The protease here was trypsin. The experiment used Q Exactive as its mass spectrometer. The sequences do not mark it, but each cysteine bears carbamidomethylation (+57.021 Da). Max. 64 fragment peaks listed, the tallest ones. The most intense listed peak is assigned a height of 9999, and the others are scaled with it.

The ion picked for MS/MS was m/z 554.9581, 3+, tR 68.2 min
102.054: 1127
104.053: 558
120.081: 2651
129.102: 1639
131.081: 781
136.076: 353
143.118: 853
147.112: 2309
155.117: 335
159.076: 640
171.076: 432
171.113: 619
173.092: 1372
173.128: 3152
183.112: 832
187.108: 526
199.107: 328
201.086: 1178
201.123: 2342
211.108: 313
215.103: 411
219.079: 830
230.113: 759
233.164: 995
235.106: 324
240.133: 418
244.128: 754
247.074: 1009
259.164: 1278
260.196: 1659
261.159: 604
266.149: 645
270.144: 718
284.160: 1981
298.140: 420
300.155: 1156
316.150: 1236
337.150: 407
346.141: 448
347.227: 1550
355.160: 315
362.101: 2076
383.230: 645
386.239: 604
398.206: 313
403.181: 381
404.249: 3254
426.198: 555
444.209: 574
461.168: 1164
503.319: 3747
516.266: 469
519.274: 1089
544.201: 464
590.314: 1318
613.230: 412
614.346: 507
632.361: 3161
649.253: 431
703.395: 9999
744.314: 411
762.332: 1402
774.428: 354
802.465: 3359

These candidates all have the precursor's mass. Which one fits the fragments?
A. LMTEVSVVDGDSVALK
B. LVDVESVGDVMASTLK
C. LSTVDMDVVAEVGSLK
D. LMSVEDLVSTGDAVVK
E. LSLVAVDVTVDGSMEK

Choice C (LSTVDMDVVAEVGSLK). Matched b and y ions stand at 3 for A, 2 for B, 11 for C, 2 for D and 2 for E.

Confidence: 0.99
Peak labels: imm E = 102.054 | imm M = 104.053 | y(1)-H2O = 129.102 | int. VA-CO = 143.118 | y(1) = 147.112 | int. VA = 171.113 | int. AE-CO = 173.092 | a(2) = 173.128 | b(2)-H2O = 183.112 | int. VD-CO = 187.108 | int. AE = 201.086 | b(2) = 201.123 | int. VD = 215.103 | int. DM-CO = 219.079 | int. VGS = 244.128 | int. DM = 247.074 | y(2) = 260.196 | b(3)-H2O = 284.160 | int. TVD-H2O = 298.140 | int. VAE = 300.155 | int. TVD = 316.150 | int. VDM = 346.141 | y(3) = 347.227 | int. DMD = 362.101 | b(4)-H2O = 383.230 | y(4)-H2O = 386.239 | int. STVD = 403.181 | y(4) = 404.249 | int. VDMD = 461.168 | y(5) = 503.319 | b(5) = 516.266 | y(6)-H2O = 614.346 | y(6) = 632.361 | y(7) = 703.395 | b(7)-H2O = 744.314 | b(7) = 762.332 | y(8) = 802.465
Looks chimeric with: SAAALDSFEALAGDSIK (3+), giving b(2) = 159.076 | b(3) = 230.113 | y(5) = 519.274 | y(6) = 590.314 | y(8) = 774.428